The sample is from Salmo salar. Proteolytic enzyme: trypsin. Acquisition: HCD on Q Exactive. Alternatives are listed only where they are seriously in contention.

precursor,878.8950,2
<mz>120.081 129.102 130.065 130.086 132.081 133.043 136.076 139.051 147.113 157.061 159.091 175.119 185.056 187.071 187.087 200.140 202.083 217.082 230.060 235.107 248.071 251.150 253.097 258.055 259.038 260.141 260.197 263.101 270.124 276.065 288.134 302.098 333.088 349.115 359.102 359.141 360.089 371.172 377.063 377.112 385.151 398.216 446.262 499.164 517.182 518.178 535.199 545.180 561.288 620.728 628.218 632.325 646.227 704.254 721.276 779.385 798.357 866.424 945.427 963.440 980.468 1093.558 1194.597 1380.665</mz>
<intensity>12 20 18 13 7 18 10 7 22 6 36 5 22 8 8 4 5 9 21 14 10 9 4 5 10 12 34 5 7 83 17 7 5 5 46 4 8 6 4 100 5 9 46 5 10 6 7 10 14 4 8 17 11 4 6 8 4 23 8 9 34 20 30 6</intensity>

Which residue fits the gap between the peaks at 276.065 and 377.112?
Measured gap 101.047 versus residue mass 101.048: a match to threonine (T).

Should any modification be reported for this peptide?
Yes, specifically carbamidomethylation on C1.

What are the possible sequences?
C[Carbamidomethyl]DTWTINSFADGEIK [near certain, 99%]

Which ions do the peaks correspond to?
imm(F) = 120.081, y1-18 = 129.102, y1-17 = 130.086, a1 = 133.043, y1 = 147.113, imm(W) = 159.091, internal AD = 187.071, internal NS = 202.083, internal DT = 217.082, internal SF = 235.107, a2 = 248.071, b2-18 = 258.055, internal TW-28 = 260.141, y2 = 260.197, internal TW-18 = 270.124, b2 = 276.065, internal TW = 288.134, internal DGE = 302.098, a3 = 349.115, b3-18 = 359.102, b3 = 377.112, y4 = 446.262, b4-18 = 545.180, y5 = 561.288, y6 = 632.325, b5-18 = 646.227, y7 = 779.385, y8 = 866.424, y9-17 = 963.440, y9 = 980.468, y10 = 1093.558, y11 = 1194.597, y12 = 1380.665

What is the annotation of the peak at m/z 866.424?
Ion y8 is the peak at m/z 866.424: the last 8 residues (SFADGEIK), charge 1+.

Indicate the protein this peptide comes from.
Serotransferrin (LOC106599563, A0A1S3R1U4), residues 353 to 367.

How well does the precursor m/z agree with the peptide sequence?
Referenced to the computed m/z of 878.8960, the error is -1.1 ppm.

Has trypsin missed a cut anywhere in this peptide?
It has none.